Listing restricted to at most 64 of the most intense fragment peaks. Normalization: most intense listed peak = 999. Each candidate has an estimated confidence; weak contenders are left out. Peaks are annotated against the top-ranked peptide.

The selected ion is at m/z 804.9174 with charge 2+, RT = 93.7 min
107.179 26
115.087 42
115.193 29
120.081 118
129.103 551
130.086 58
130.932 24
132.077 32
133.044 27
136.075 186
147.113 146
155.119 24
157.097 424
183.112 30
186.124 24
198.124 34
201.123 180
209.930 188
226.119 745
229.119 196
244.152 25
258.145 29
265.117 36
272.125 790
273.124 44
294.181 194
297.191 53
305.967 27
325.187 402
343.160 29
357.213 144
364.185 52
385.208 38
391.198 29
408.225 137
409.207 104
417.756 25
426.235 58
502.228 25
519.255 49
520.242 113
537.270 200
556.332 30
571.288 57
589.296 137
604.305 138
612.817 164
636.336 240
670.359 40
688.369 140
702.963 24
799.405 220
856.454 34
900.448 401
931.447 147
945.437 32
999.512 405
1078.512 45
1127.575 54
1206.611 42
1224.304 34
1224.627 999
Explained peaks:
ion	m/z
y1	147.11
y2	294.18
y3	409.21
y4	537.27
y5	636.34
y6	799.41
y7	900.45
y8	999.51
y9	1127.58
y10	1224.63
y10(2+)	612.82
b1	157.10
b2	272.13
b3	385.21
y1-17	130.09
y3-18	391.20
y4-18	519.26
y4-17	520.24
y10-18	1206.61
y10-17(2+)	604.31
a1	129.10
a3	357.21
internal VT-18	183.11
internal PQ-28	198.12
internal VT	201.12
internal PQ	226.12
internal DI	229.12
internal TY	265.12
internal PQV	325.19
internal VQD	343.16
internal VTY	364.19
internal PQVT	426.24
internal PQVTY	589.30
internal PQVTYV	688.37
imm F	120.08
imm Y	136.08
Best hit: (carb)-LDIPQVTYVQDFK
Match probability: 85%
Modified residues: carbamylation on the N-terminus
Formula: C74H113N17O23
Calculated mass: 1607.8195 Da
Explained intensity: 86%
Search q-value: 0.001
Precursor neutral mass: 1607.820 Da
Stretches of unproven order: none

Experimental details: organism=Clostridioides difficile 630. Proteins were digested with trypsin. Setup: Q Exactive HF, HCD.